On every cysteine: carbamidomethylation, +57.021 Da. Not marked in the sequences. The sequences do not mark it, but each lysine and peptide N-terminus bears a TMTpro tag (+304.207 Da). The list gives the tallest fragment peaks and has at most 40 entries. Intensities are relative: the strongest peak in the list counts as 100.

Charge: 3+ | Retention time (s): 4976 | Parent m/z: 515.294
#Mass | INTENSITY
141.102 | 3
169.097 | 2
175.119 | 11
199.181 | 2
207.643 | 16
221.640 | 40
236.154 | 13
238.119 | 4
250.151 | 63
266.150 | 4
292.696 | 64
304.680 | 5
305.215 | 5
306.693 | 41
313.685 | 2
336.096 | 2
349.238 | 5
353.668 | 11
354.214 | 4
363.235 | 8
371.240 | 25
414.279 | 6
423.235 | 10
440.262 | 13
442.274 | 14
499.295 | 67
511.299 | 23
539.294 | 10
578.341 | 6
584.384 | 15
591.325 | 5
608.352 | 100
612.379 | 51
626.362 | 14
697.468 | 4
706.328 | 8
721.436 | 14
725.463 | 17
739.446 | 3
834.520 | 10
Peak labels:
175.119  y1
371.240  y3
706.328  y6
353.668  y6++
442.274  b1
221.640  b1++
499.295  b2
250.151  b2++
612.379  b3
306.693  b3++
725.463  b4
363.235  b4++
354.214  y3-NH3
440.262  y4-H3PO4
511.299  y5-H3PO4
608.352  y6-H3PO4
304.680  y6-H3PO4++
721.436  y7-H3PO4
834.520  y8-H3PO4
414.279  a1
584.384  a3
697.468  a4
141.102  int(PA-CO)
169.097  int(PA)
336.096  int(PAS(+79.97))
305.215  cleaved tag
Hits:
1. HGLLLPAS(+79.97)PVR (confidence 99%)
Formula: C61[13C]7H116N17[15N]2O19P; Intensity explained: 78%; Cleavages seen: 7 of 10; Source protein: PPP2R1A-PPP2R2A-interacting phosphatase regulator 1 (PABIR1, Q96E09); Location: 69-79; Taxon: Homo sapiens; Order taken from the database: P6-S8, P9-V10

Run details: The sample material stems from Homo sapiens. The sample: material: cortical organoids. Peptides were generated by digestion with trypsin. Spectra from Orbitrap Fusion Lumos, fragmentation method HCD.